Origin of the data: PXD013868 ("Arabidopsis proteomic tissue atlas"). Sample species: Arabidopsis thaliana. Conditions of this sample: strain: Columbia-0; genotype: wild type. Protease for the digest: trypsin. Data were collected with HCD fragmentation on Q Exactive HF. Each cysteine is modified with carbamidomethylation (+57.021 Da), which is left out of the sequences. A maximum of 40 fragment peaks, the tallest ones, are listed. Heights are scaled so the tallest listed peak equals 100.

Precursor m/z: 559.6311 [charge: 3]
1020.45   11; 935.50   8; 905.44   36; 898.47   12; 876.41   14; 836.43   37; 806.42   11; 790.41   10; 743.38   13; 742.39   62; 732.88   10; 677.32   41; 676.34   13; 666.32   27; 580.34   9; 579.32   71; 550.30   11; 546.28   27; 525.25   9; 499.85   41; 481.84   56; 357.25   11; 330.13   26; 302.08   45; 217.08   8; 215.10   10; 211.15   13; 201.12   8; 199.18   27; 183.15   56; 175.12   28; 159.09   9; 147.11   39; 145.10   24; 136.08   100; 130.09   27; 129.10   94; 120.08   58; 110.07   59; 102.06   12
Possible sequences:
1. HQAISELGVYGAYLR 90%
Modified residues: none; Molecular formula: C76H117N21O22; Theoretical neutral mass: 1675.8682 Da; Mass error: +1.9 ppm; Explained intensity: 36%; Bond coverage: 6 of 14; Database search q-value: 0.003; Neutral mass: 1675.871 Da
Annotated peaks:
136.08 Imm-Y
579.32 y5
742.39 y6
110.07 Imm-H
836.43 b8
175.12 y1
666.32 b6
743.38 b14-NH3 2+
898.47 y8
102.06 Imm-E
935.50 b9